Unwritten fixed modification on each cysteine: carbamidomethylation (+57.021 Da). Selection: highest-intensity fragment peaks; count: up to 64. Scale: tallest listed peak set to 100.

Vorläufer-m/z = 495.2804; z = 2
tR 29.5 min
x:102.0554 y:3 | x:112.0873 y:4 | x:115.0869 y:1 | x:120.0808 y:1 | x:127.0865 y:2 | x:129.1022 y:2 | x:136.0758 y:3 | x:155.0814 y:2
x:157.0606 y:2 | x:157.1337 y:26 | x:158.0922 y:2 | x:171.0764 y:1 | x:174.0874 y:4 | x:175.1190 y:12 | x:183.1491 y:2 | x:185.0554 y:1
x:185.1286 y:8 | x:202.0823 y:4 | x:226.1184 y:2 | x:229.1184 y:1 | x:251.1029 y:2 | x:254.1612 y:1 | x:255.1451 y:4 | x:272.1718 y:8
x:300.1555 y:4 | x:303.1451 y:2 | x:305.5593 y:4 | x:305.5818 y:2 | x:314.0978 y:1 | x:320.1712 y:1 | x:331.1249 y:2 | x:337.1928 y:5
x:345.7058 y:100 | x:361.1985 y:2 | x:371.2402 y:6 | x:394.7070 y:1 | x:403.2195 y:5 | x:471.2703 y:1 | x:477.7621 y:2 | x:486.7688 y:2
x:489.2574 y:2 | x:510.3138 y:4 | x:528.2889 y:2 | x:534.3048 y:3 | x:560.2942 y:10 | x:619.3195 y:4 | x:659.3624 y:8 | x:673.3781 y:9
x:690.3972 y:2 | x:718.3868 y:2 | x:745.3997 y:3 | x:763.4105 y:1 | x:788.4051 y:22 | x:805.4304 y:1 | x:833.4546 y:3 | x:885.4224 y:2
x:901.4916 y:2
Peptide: ALDYRVPR
Probability correct: 98%
Modified residues: none; Elemental formula: C44H72N14O12; Precursor mass error: +0.8 ppm; Matched intensity: 75%; Protein match: Sushi repeat-containing protein SRPX2 (Srpx2, Q8R054); Location: 53-60; Species: Mus musculus; Precursor neutral mass: 988.546 Da; Order not shown by the fragments: A1-L2, Y4-R5
Matched peaks:
Imm-R-NH3 112.09
Imm-Y 136.08
a2 157.13
y1-NH3 158.09
y1 175.12
b2 185.13
int LD 229.12
y2-H2O 254.16
y2-NH3 255.15
y2 272.17
b3 300.16
int YR 320.17
y5-NH3++ 337.19
y5++ 345.71
y3 371.24
y6-NH3++ 394.71
y6++ 403.22
precursor-NH3++ 486.77
y4-NH3 510.31
b5 619.32
y5-NH3 673.38
a6 690.40
b6 718.39
y6-NH3 788.41
y6 805.43
y7-NH3 901.49

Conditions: The sample derives from Mus musculus. Recorded for this sample: treatment: pulsed SILAC heavy lysine diet. Digestion: trypsin. Precursor fragmentation: HCD.